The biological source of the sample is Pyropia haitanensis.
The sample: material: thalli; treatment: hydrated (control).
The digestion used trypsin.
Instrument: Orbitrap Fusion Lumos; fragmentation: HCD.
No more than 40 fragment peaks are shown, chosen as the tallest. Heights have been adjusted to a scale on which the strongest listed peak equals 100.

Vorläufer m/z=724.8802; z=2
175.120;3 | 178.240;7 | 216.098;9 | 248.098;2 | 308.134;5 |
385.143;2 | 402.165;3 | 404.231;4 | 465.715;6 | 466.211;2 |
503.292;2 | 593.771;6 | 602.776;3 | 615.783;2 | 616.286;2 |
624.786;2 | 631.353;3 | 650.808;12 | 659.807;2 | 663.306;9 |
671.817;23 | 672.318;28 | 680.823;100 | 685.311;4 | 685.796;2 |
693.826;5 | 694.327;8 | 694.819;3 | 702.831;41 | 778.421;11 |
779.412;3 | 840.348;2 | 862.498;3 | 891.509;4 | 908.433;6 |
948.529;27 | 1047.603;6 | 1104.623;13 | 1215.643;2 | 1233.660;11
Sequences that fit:
- SQEGVGLFQVTQR (near certain, 99%)
Mods: none | Molecular formula: C62H101N19O21 | Share of listed intensity explained: 26% | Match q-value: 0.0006
Ions assigned: y1 = 175.120, y3 = 404.231, y4 = 503.292, y5 = 631.353, y6 = 778.421, y7 = 891.509, y8 = 948.529, y9 = 1047.603, y10 = 1104.623, y11 = 1233.660, b2 = 216.098, b4 = 402.165, y11-H2O = 1215.643, b4-NH3 = 385.143